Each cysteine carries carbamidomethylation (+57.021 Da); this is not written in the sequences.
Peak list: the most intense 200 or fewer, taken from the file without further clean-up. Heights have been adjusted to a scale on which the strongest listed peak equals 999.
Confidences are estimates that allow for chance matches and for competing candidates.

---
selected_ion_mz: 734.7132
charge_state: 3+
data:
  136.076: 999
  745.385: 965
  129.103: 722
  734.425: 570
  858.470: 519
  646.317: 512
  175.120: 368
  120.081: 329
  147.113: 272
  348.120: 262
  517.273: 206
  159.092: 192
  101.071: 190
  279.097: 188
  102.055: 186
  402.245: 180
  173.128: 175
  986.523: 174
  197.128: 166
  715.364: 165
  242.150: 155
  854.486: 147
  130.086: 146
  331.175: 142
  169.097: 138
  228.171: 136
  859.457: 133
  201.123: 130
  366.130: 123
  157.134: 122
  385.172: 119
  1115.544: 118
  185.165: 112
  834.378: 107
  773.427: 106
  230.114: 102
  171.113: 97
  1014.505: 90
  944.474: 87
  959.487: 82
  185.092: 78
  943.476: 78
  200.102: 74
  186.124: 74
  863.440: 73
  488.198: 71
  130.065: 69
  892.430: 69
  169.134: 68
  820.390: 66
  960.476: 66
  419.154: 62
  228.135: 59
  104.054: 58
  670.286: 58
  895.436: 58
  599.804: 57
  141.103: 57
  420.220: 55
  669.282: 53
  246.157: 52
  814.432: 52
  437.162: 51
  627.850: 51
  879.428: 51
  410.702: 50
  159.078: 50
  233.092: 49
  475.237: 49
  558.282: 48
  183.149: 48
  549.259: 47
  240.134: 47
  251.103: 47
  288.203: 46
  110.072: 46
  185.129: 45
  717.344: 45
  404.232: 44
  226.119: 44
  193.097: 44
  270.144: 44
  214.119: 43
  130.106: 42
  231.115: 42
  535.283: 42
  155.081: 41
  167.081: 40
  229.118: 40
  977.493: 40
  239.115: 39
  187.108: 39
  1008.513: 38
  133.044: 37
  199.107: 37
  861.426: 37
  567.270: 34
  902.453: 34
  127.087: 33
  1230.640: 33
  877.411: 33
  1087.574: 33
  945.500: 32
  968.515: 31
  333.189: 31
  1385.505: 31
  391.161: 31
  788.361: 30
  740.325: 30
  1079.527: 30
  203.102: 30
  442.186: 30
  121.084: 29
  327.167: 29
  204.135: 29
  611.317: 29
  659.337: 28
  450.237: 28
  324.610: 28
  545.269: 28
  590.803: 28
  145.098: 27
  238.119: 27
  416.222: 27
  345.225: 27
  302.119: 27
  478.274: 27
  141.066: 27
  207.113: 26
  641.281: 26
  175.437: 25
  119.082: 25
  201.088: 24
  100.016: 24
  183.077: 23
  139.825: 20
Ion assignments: 101.071 Q immonium, 102.055 E immonium, 175.120 y1, 228.171 b2, 288.203 y2, 402.245 y3, 488.198 int(PSSTD), 517.273 y4, 535.283 y9-H2O^2, 558.282 b11^2, 599.804 b12-H2O^2, 646.317 y5, 715.364 b7, 745.385 y6, 814.432 b8, 858.470 y7, 892.430 b17-NH3^2, 943.476 b9, 944.474 b9 13C, 968.515 y8-H2O, 986.523 y8, 1014.505 b10, 1087.574 y9
Candidate: KVPSSTDVEATTQLVEDNLR
ID confidence: 99%
Lower-ranked matches: -
Molecular formula: C92H156N26O36
Theoretical neutral mass: 2201.1176 Da
Matched intensity: 31%
Residues the ladder does not order: K1-V2, P3-D7

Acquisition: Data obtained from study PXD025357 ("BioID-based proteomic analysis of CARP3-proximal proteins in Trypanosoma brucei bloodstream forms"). The sample under study is from Trypanosoma brucei. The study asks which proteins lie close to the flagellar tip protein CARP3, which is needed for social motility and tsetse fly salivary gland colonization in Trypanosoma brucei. Experimental condition: material: cells; time: bloodstream form. For digestion, trypsin was used. The peptides were measured on Q Exactive. Multiply charged fragments may be listed at their singly charged m/z, since the data were charge-deconvoluted.